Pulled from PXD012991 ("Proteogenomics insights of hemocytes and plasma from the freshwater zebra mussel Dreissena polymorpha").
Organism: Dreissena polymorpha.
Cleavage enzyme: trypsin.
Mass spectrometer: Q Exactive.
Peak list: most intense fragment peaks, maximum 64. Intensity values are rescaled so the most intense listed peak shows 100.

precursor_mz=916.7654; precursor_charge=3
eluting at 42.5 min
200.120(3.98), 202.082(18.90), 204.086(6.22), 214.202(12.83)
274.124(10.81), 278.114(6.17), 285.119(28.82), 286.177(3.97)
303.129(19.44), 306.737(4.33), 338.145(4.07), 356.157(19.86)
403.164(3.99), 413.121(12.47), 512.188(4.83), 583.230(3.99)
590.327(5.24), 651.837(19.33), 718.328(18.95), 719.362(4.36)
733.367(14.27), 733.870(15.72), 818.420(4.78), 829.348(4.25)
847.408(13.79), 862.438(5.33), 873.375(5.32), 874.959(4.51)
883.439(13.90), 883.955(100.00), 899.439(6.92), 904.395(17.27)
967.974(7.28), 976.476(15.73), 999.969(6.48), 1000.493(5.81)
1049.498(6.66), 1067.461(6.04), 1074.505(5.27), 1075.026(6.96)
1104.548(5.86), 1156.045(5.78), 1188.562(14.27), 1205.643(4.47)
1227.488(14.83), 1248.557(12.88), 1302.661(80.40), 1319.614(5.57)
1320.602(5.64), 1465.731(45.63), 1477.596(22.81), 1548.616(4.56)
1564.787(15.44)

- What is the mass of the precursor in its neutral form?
  In daltons, 2747.274, from (m/z − 1.00728) × 3.

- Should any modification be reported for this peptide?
  Yes, as follows: oxidation on M9.

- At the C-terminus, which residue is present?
  R = arginine.

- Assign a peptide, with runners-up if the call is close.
  SNTAYNVEM[Oxidation]SAVYPTKEQESTVQR [99%]

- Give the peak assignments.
  202.082 (b(2)) | 278.114 (internal YN) | 285.119 (b(3)-H2O) | 303.129 (b(3)) | 356.157 (b(4)-H2O) | 590.327 (y(5)) | 651.837 (y(11)++) | 719.362 (y(6)) | 733.367 (y(12)++) | 733.870 (y(12)++ M+1) | 818.420 (y(14)++) | 967.974 (y(17)-CH4SO++) | 976.476 (y(8)) | 999.969 (y(17)++) | 1049.498 (y(18)++) | 1104.548 (y(9)) | 1188.562 (y(10)-NH3) | 1302.661 (y(11)) | 1465.731 (y(12)) | 1564.787 (y(13))
Probable second peptide in the scan: SVVASYC[Carbamidomethyl]YGEPTC[Carbamidomethyl]GQR, 2+, precursor 917.40. Ions: 286.177 (b(3)) | 718.328 (y(6)) | 904.395 (y(8)) | 1067.461 (y(9)) | 1227.488 (y(10)) | 1548.616 (y(13))